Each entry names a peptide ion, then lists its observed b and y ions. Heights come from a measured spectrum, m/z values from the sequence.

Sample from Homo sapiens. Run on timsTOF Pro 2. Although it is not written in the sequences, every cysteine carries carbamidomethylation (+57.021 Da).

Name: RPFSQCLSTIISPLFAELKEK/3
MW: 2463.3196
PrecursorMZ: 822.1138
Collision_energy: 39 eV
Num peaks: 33
388.679 335 b6²⁺
401.230 78 b3
404.250 150 y3
445.221 999 b7²⁺
488.737 735 b8²⁺
489.287 450 y8²⁺
517.334 257 y4
537.813 357 y9²⁺
539.261 407 b9²⁺
581.329 514 y10²⁺
595.803 314 b10²⁺
616.320 435 b5
637.871 164 y11²⁺
646.377 378 y5
695.861 171 b12²⁺
717.414 164 y6
744.387 250 b13²⁺
776.351 435 b6
788.453 264 y14²⁺
864.483 485 y7
889.435 193 b7
974.503 371 b17²⁺
976.467 350 b8
977.567 78 y8
1074.619 906 y9
1077.515 599 b9
1161.651 535 y10
1190.599 314 b10
1274.735 357 y11
1303.683 328 b11
1390.715 207 b12
1575.899 564 y14
1600.852 314 b14

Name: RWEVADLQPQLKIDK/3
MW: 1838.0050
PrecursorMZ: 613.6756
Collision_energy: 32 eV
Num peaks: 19
262.140 112 y2
321.672 357 b5²⁺
343.188 224 b2
375.224 195 y3
421.261 265 y7²⁺
435.727 253 b7²⁺
472.230 124 b3
503.319 108 y4
571.299 564 b4
599.346 116 y10²⁺
616.403 54 y5
642.336 535 b5
744.461 104 y6
757.363 999 b6
841.514 779 y7
870.447 419 b7
969.573 54 y8
998.505 265 b8
1082.657 46 y9

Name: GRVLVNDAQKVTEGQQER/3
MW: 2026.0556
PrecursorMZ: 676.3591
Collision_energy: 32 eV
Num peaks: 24
377.714 298 b7²⁺
426.282 263 b4
432.220 356 y3
473.733 123 y8²⁺
477.262 205 b9²⁺
525.351 58 b5
537.781 549 y9²⁺
590.844 830 b11²⁺
601.810 169 y10²⁺
617.300 82 y5
637.328 345 y11²⁺
639.394 397 b6
641.367 269 b12²⁺
705.889 134 b13²⁺
746.343 199 y6
754.421 380 b7
825.458 199 b8
847.390 999 y7
946.459 181 y8
953.516 362 b9
1074.554 64 y9
1081.611 129 b10
1202.612 64 y10
1273.650 222 y11

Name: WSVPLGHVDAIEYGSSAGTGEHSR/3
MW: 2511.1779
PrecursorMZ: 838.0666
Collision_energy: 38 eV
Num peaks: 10
585.274 877 y5
743.343 317 y7
814.380 853 y8
901.412 244 y9
988.444 244 y10
1045.466 292 y11
1070.506 244 y21²⁺
1175.621 804 b11
1208.529 999 y12
1450.656 536 y14

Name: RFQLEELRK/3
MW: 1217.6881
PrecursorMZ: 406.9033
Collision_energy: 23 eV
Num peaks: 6
303.214 999 y2
416.298 309 y3
432.235 617 b3
545.341 397 y4
674.362 162 b5
674.383 558 y5

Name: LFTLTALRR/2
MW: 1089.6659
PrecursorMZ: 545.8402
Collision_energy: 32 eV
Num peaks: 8
261.160 947 b2
362.207 810 b3
515.341 999 y4
616.389 637 y5
729.473 482 y6
830.521 775 y7
916.561 172 b8
977.589 413 y8

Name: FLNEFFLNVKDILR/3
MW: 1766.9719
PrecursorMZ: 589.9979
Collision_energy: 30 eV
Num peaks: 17
375.203 460 b3
401.287 235 y3
429.264 715 y7²⁺
485.806 999 y8²⁺
504.245 245 b4
516.314 637 y4
559.340 891 y9²⁺
632.874 558 y10²⁺
644.409 588 y5
651.314 392 b5
697.396 225 y11²⁺
743.477 392 y6
810.959 529 y13²⁺
857.520 637 y7
970.604 431 y8
1117.673 382 y9
1264.741 206 y10

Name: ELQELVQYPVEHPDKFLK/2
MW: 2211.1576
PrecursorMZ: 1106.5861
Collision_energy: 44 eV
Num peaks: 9
371.193 999 b3
500.235 792 b4
613.319 509 b5
712.388 905 b6
747.440 829 y6
840.446 999 b7
1209.663 434 y10
1372.726 509 y11
1677.812 773 b14

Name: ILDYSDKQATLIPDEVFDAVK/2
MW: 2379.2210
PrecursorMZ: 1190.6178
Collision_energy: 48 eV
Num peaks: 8
432.245 999 y4
505.266 557 b4
579.314 278 y5
592.298 759 b5
1019.504 126 y9
1132.589 759 y10
1248.647 696 b11
1361.731 303 b12

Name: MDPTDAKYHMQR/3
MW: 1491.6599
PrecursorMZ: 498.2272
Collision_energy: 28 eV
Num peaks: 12
286.142 335 y4²⁺
434.218 568 y3
467.240 575 y7²⁺
524.753 363 y8²⁺
571.277 513 y4
575.277 999 y9²⁺
623.804 246 y10²⁺
681.317 404 y11²⁺
734.340 233 y5
862.435 150 y6
933.472 157 y7
1048.499 75 y8

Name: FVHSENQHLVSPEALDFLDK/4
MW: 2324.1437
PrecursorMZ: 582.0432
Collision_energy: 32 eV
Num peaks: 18
262.140 825 y2
375.224 489 y3
384.203 543 b3
471.235 999 b4
490.223 250 b8²⁺
522.292 554 y4
524.271 293 y9²⁺
546.765 999 b9²⁺
596.299 217 b10²⁺
637.319 988 y5
639.815 586 b11²⁺
750.403 717 y6
788.381 695 b14²⁺
821.440 130 y7
842.379 119 b7
979.438 261 b8
1092.522 337 b9
1191.591 380 b10

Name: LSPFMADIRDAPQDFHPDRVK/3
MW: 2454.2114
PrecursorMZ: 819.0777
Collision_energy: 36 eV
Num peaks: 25
376.214 318 y6²⁺
402.282 768 y3
445.245 373 b4
449.748 329 y7²⁺
517.309 834 y4
571.291 714 y9²⁺
576.285 230 b5
614.362 538 y5
619.817 450 y10²⁺
655.336 417 y11²⁺
712.849 768 y12²⁺
751.421 571 y6
762.349 143 b7
847.442 340 y14²⁺
898.489 307 y7
904.956 110 y15²⁺
921.436 373 b16²⁺
940.474 121 y16²⁺
1005.994 582 y17²⁺
1027.475 252 b18²⁺
1079.529 450 y18²⁺
1128.055 999 y19²⁺
1146.561 516 b10
1238.628 121 y10
1424.692 560 y12

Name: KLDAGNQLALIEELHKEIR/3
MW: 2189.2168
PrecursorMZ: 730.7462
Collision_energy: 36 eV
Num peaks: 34
288.203 140 y2
300.161 549 b6²⁺
357.213 579 b3
398.245 799 y6²⁺
417.246 819 y3
428.250 220 b4
456.251 390 b9²⁺
462.767 539 y7²⁺
485.272 310 b5
512.793 440 b10²⁺
527.288 450 y8²⁺
545.341 629 y4
569.335 420 b11²⁺
583.830 370 y9²⁺
599.315 220 b6
675.891 100 y11²⁺
682.399 999 y5
727.373 480 b7
795.484 549 y6
840.457 260 b8
853.483 140 y14²⁺
881.994 440 y15²⁺
911.495 140 b9
917.513 659 y16²⁺
924.526 460 y7
975.026 280 y17²⁺
1024.579 270 b10
1031.568 480 y18²⁺
1053.569 470 y8
1137.663 340 b11
1166.653 120 y9
1279.737 330 y10
1395.748 330 b13
1508.832 470 b14

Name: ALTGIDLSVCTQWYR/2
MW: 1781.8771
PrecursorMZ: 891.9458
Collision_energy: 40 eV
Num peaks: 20
286.176 999 b3
338.182 320 y2
343.198 373 b4
456.282 346 b5
524.262 746 y3
571.309 653 b6
652.320 293 y4
684.393 386 b7
753.368 573 y5
771.425 320 b8
870.493 626 b9
913.398 386 y6
1012.467 639 y7
1030.524 373 b10
1099.499 893 y8
1212.583 186 y9
1327.610 480 y10
1445.709 160 b13
1497.715 440 y12
1598.763 133 y13